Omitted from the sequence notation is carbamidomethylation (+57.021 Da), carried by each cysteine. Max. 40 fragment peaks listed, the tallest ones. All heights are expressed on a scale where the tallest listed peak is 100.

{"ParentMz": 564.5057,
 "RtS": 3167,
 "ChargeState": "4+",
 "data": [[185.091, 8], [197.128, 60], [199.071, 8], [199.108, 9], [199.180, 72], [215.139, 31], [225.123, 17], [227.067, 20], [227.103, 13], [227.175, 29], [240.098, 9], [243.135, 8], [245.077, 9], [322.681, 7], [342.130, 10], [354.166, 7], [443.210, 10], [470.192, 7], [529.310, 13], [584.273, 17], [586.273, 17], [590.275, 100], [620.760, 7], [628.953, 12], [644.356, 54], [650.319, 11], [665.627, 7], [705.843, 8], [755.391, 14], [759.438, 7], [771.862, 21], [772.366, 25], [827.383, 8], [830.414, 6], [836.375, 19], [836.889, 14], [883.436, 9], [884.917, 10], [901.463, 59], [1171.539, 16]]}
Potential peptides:
  EIEDPEDQKPEDWDERPK - 90%
PTMs: none; Formula: C96H143N25O38; Monoisotopic mass: 2254.0026 Da; Precursor error: -3.9 ppm; Matched intensity: 42%; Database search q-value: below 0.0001; Protein: Calnexin (H671_7g18220, A0A061I3K8); Residues: 276-293; Protein's organism: Cricetulus griseus; Precursor neutral mass: 2253.994 Da
Explained peaks:
215.139  a2
225.123  b2-H2O
243.135  b2
342.130  int EDP
354.166  b3-H2O
529.310  y4
586.273  y9(2+)
590.275  y14(3+)
650.319  y10(2+)
705.843  y11-NH3(2+)
771.862  y12(2+)
772.366  y12(2+) iso1
827.383  y13-H2O(2+)
830.414  y6
836.375  y13(2+)
884.917  y14(2+)
1171.539  y9

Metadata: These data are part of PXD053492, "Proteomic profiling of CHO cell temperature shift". The sample was prepared from Cricetulus griseus. The sample: strain: CHO-K1 (monoclonal antibody producing); material: cells; medium: SFM-II; treatment: 37 °C (no shift). Digestion of the proteins employed trypsin. Measured on Orbitrap Eclipse (HCD).